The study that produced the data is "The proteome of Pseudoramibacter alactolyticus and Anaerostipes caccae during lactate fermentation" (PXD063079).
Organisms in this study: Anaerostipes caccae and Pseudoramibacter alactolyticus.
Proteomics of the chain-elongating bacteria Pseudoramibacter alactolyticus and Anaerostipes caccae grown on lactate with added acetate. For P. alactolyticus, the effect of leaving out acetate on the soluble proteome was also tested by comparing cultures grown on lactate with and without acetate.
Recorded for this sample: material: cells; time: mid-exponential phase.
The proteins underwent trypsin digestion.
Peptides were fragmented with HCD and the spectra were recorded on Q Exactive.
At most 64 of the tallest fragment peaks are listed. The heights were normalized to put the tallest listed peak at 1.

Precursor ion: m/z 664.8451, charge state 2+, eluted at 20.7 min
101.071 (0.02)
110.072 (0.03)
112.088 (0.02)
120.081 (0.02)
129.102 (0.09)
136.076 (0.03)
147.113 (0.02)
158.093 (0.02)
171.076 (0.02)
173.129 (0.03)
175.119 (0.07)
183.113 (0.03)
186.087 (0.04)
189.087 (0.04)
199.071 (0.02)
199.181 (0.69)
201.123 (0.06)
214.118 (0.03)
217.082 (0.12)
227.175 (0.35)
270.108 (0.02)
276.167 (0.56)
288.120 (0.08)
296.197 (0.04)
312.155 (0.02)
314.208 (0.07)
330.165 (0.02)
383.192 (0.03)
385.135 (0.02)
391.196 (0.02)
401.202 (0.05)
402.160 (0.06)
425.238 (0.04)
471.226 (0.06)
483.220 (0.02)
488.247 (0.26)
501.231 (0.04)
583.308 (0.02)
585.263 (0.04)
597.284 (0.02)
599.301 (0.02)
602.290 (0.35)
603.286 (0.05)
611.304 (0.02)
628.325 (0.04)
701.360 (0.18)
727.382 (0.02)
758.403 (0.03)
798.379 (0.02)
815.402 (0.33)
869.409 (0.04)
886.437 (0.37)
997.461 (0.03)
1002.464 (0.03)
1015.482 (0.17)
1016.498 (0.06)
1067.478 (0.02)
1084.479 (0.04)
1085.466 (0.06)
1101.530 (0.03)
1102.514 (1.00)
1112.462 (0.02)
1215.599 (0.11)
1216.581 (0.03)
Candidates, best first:
1) ILSEANVNPDTR [99%]
Modifications: none
Molecular formula: C55H93N17O21
Calculated monoisotopic mass: 1327.6732 Da
Share of listed intensity explained: 86%
Protein: Small ribosomal subunit protein uS13 (rpsM, B0MGW1)
Position in protein: 33-44
Protein's organism: Anaerostipes caccae
Measured neutral mass: 1327.676 Da
Residues the ladder does not order: none
Fragment annotation:
112.088: immonium R-NH3
158.093: y1-NH3+
173.129: int LS-CO
175.119: y1+
183.113: int LS-H2O
186.087: int AN
189.087: int SE-CO
199.071: int SE-H2O
199.181: a2+
201.123: int LS
214.118: int NV
217.082: int SE
227.175: b2+
270.108: int SEA-H2O
276.167: y2+
288.120: int SEA
296.197: b3-H2O+
312.155: int LSE-H2O
314.208: b3+
330.165: int LSE
391.196: y3+
401.202: int LSEA
402.160: int SEAN
425.238: b4-H2O+
488.247: y4+
585.263: y5-NH3+
599.301: y11-H2O++
602.290: y5+
611.304: b6-NH3+
628.325: b6+
701.360: y6+
798.379: y7-NH3+
815.402: y7+
869.409: y8-NH3+
886.437: y8+
1015.482: y9+
1102.514: y10+
1215.599: y11+